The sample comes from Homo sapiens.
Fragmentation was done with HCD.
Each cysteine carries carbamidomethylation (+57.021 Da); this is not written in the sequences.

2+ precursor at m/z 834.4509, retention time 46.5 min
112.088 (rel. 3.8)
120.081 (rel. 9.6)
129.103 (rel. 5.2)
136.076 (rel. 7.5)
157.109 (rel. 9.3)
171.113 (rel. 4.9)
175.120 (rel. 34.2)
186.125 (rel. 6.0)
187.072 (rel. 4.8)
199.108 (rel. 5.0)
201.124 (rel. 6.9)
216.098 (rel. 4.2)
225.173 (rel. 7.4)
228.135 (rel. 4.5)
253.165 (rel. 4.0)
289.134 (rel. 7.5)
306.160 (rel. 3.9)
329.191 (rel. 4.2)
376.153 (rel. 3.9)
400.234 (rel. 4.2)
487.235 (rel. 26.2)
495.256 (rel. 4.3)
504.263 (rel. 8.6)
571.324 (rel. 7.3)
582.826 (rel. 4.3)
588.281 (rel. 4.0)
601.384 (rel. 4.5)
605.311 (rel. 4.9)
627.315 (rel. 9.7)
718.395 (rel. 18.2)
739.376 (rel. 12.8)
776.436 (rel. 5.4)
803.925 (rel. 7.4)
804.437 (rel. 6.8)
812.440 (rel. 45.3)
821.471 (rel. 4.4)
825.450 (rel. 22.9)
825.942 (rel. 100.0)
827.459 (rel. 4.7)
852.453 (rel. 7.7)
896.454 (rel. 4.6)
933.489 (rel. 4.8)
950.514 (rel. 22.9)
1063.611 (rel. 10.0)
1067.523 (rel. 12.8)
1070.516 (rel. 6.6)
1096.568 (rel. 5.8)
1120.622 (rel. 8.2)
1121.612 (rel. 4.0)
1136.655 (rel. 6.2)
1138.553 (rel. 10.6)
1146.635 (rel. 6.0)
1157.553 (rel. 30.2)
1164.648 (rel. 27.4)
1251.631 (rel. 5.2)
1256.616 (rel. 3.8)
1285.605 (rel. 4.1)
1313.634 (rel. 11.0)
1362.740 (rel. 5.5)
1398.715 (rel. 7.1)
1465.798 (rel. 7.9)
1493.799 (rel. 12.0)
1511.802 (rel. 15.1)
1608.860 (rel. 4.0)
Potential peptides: {"RLFLAGYELTPTMR": 0.99}
Modified residues: none
Monoisotopic mass: 1666.8865 Da
Explained intensity: 64%
Bonds covered: 10 of 13
Observed mass: 1666.887 Da
Order not shown by the fragments: F3-L4, G6-Y7, P11-T12
Assignments: y1 at 175.120 | y2 at 306.160 | y4 at 504.263 | y5 at 605.311 | y6 at 718.395 | y9 at 1067.523 | y10 at 1138.553 | y12 at 1398.715 | y13 at 1511.802 | b5 at 601.384 | b7 at 821.471 | b8 at 950.514 | b10 at 1164.648 | b10^2+ at 582.826 | b12 at 1362.740 | b13 at 1493.799 | y1-18 at 157.109 | y2-17 at 289.134 | y4-17 at 487.235 | y5-17 at 588.281 | b2-17 at 253.165 | b3-17 at 400.234 | b7-17 at 804.437 | b8-17 at 933.489 | b10-18 at 1146.635 | a10 at 1136.655 | a13 at 1465.798 | prec-18^2+ at 825.450 | prec-17^2+ at 825.942 | internal-TP-28 at 171.113 | internal-TP at 199.108 | Imm-R-17 at 112.088 | Imm-F at 120.081 | Imm-Y at 136.076